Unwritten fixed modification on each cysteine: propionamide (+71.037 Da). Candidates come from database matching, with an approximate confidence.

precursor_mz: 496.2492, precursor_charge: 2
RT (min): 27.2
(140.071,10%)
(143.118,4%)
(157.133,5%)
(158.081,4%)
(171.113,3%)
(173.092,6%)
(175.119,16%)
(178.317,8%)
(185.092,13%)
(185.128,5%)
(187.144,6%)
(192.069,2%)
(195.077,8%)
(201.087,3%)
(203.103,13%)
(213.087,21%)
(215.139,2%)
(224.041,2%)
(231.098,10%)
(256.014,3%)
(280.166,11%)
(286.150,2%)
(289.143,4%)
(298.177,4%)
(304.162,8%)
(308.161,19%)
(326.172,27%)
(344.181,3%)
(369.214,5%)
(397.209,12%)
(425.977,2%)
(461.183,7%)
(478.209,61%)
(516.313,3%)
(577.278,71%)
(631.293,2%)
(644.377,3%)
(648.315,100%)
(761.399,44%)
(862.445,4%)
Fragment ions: 143.12 (int. AV-CO), 157.13 (int. LA-CO), 171.11 (int. AV), 175.12 (y1), 185.13 (int. LA), 187.14 (int. TL-CO), 203.10 (a2), 213.09 (b2-H2O), 215.14 (int. TL), 231.10 (b2), 286.15 (y2-H2O), 289.14 (y4^2), 304.16 (y2), 326.17 (b3-H2O), 344.18 (b3), 397.21 (b4-H2O), 461.18 (y3-NH3), 478.21 (y3), 577.28 (y4), 631.29 (y5-NH3), 648.32 (y5), 761.40 (y6), 862.45 (y7)
Call: ETLAVCER
Match probability: 99%
Modified residues: only the fixed ones; Calculated mass: 990.4804 Da; Share of listed intensity explained: 80%; Bonds covered: 7 of 7; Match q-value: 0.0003; Residues whose order the peaks leave open: none

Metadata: Sample conditions: organism: Arabidopsis thaliana; material: recombinant DMC1 protein purified from Escherichia coli; treatment: in vitro ubiquitination assay. The protease used was trypsin. The peptides were measured on Orbitrap Fusion Lumos.